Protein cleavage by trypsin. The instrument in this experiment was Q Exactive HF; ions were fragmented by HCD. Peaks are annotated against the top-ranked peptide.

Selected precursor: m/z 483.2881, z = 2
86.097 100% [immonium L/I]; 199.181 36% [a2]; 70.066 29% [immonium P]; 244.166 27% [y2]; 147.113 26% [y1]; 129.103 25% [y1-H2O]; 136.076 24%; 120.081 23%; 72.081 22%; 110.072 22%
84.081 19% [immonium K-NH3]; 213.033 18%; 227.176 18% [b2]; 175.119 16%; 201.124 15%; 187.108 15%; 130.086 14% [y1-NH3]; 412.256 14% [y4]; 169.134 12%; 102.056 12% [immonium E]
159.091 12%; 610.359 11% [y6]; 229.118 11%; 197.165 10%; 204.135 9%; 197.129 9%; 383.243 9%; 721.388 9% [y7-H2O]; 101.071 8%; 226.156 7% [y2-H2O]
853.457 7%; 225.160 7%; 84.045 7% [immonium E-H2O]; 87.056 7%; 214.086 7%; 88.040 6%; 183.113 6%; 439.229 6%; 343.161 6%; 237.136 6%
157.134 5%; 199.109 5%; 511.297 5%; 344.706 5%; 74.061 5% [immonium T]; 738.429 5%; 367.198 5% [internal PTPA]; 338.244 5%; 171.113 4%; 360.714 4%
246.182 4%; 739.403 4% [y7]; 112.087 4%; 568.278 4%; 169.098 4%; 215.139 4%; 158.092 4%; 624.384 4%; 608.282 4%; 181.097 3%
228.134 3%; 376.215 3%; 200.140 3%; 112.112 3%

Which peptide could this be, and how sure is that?
LLEPTPAPK
ID confidence: confident

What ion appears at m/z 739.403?
m/z 739.403 is assigned as y7, that is, the last 7 residues (EPTPAPK), charge 1+.

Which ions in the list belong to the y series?
y1, y2, y4, y6 and y7.

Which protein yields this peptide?
Receptor-mediated endocytosis protein 6 (rme-6, Q9GYH7, Caenorhabditis elegans), residues 551 to 559.